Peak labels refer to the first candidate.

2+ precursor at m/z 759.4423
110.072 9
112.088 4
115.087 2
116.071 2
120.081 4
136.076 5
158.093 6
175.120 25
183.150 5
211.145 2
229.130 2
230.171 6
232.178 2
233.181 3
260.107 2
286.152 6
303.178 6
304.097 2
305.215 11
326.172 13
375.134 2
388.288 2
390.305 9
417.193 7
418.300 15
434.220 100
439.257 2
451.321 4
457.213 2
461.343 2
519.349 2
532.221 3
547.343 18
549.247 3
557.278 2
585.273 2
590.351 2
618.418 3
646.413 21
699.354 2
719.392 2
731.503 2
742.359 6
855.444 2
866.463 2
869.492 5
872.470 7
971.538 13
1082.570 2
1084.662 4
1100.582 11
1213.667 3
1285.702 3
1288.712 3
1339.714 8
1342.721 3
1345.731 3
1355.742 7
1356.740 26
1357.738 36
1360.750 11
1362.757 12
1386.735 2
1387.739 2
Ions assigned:
m/z 175.120: y1 +R
m/z 303.178: y3 +GA
m/z 434.220: y4 +M
m/z 549.247: y5 +D
m/z 872.470: y8 +LPI
m/z 971.538: y9 +V
m/z 1100.582: y10 +E
m/z 418.300: b1 +(+304.21)-I
m/z 547.343: b2 +E
m/z 646.413: b3 +V
m/z 1084.662: b7
m/z 158.093: y1-NH3
m/z 229.130: y2-NH3
m/z 286.152: y3-NH3
m/z 417.193: y4-NH3
m/z 532.221: y5-NH3
m/z 742.359: y7-NH3
m/z 855.444: y8-NH3
m/z 1082.570: y10-H2O
m/z 390.305: a1
m/z 519.349: a2
m/z 618.418: a3
m/z 183.150: int. LP-CO
m/z 211.145: int. LP
m/z 260.107: int. MGA
m/z 304.097: int. DMG
m/z 326.172: int. PID
m/z 375.134: int. DMGA
m/z 439.257: int. EVLP
m/z 457.213: int. PIDM
m/z 585.273: int. PIDMGA
m/z 112.088: R-NH3 immonium
m/z 305.215: cleaved tag
Potential peptides: {"(+304.21)-IEVLPIDMGAR": "secure"}
Mods: a TMTpro tag on the N-terminus | Molecular formula: C61[13C]7H117N15[15N]2O19S | Monoisotopic mass: 1516.8608 Da | Error: +6.1 ppm | Intensity explained: 65% | Cleavages seen: 7 of 10 | Protein match: USP6 N-terminal-like protein (Usp6nl, Q80XC3) | Position in protein: 687-697 | Protein's organism: Mus musculus | Neutral mass: 1516.870 Da | Order not shown by the fragments: L4-I6, G9-A10

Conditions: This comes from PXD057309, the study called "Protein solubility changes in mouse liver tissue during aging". The sample is from Mus musculus. Recorded for this sample: run type: fraction series; material: liver; fraction: 48. The proteins were cleaved with trypsin. Which instrument and fragmentation? Orbitrap Exploris 480 and HCD.